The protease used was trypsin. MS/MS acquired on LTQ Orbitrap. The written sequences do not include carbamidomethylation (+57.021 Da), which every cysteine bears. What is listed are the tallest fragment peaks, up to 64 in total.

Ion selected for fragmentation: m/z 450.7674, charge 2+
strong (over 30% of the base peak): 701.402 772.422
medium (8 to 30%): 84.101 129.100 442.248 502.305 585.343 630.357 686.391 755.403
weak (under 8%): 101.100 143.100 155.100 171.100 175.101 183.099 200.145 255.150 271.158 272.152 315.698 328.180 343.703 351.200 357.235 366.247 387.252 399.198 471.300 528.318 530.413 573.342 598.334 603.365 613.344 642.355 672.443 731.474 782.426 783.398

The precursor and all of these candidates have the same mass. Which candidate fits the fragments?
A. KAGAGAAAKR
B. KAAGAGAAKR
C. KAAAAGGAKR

Candidate B: KAAGAGAAKR. b and y ions that find a matching peak: 4 for A, 6 for B and 4 for C.

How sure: high, 99%
Assignments:
ion	m/z
y5	502.305
y6	573.342
y7	630.357
y8	701.402
y8(2+)	351.200
y9	772.422
b8	598.334
y7-17	613.344
y9-17	755.403
b7-18(2+)	255.150
parent-17(2+)	442.248